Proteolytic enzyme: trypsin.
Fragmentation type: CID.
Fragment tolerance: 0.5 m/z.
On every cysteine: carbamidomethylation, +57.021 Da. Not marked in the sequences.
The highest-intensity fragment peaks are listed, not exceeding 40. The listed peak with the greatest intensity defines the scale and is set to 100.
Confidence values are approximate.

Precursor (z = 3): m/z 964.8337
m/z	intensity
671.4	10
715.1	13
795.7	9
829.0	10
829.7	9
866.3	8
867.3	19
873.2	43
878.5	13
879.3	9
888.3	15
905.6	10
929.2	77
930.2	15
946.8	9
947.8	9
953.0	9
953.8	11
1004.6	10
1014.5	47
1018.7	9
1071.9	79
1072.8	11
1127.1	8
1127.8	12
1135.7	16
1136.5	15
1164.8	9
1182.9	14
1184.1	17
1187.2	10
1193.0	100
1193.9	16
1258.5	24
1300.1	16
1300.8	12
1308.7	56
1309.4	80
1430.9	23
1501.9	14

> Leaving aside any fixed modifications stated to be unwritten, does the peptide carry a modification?
Negative.

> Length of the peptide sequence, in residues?
26 residues in total.

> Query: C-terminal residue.
Residue: lysine (K).

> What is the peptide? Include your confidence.
YITMNQDGITVEVSPLLINHYGTVSK [very strong, 99%]

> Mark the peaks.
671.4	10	y12++
715.1	13	y13++ or y20+++
795.7	9	y22+++
829.0	10	y15++
829.7	9	?
866.3	8	b7
867.3	19	?
873.2	43	?
878.5	13	y16++
879.3	9	?
888.3	15	y8-NH3
905.6	10	y8
929.2	77	y17++
930.2	15	?
946.8	9	?
947.8	9	?
953.0	9	?
953.8	11	?
1004.6	10	?
1014.5	47	y19++
1018.7	9	?
1071.9	79	y20++
1072.8	11	?
1127.1	8	?
1127.8	12	?
1135.7	16	y21++
1136.5	15	?
1164.8	9	?
1182.9	14	?
1184.1	17	?
1187.2	10	?
1193.0	100	y22++
1193.9	16	?
1258.5	24	y23++
1300.1	16	?
1300.8	12	?
1308.7	56	y24++
1309.4	80	?
1430.9	23	?
1501.9	14	?

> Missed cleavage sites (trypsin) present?
None were missed.

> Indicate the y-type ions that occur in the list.
y8, y12, y15, y16, y17, y19, y20, y21, y22, y23 and y24.